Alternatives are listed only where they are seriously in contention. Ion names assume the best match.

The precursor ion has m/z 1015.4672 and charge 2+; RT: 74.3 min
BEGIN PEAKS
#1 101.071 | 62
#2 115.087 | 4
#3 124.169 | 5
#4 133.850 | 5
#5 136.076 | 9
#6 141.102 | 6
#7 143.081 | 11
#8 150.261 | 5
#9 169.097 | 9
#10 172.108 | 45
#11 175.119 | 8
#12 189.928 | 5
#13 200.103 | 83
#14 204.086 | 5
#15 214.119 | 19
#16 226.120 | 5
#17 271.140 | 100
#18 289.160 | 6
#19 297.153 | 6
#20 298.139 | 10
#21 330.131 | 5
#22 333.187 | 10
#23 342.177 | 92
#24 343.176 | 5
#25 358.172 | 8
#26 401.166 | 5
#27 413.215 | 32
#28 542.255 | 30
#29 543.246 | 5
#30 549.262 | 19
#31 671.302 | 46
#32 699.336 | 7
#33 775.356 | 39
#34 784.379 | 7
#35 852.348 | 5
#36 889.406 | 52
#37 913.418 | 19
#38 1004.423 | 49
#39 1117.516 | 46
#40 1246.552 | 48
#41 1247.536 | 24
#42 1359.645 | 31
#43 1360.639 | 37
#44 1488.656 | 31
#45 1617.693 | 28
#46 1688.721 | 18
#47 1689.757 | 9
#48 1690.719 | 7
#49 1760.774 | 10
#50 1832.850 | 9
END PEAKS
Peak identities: 175.119 y1 +R, 333.187 y3 +SA, 549.262 y5 +SE, 775.356 y7 +PE, 889.406 y8 +N, 1004.423 y9 +D, 1117.516 y10 +L, 1246.552 y11 +E, 1359.645 y12 +L, 1488.656 y13 +E, 200.103 b2 +[Carbamidomethyl]-AA, 271.140 b3 +A, 342.177 b4 +A, 413.215 b5 +A, 542.255 b6 +E, 671.302 b7 +E, 784.379 b8 +L, 913.418 b9 +E, 101.071 a1, 172.108 a2, 115.087 int(AA-CO), 143.081 int(AA), 214.119 int(AAA), 330.131 int(AEE), 401.166 int(AAEE), 1360.639 y12 M+1
Peptide call: [Carbamidomethyl]-AAAAAEELELDNPESESAR - 75%; alternatively other - 25%

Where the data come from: The analysed material came from Chlorella vulgaris. The study compares protein extraction from the green alga Chlorella vulgaris by classical microwave treatment and by a self-developed spark discharge (plasma), and looks at protein modifications to judge which method is gentler. Proteins were recovered from the supernatant and the pellet, processed either directly after treatment or after 2 h incubation on ice. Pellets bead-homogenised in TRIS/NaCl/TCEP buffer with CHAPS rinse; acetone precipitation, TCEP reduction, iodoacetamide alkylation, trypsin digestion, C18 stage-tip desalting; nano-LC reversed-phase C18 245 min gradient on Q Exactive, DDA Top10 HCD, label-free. Conditions of this sample: material: whole cells; treatment: spark discharge; extract: pellet; time: directly processed. Protein cleavage by trypsin. Run on Q Exactive, fragmented with HCD.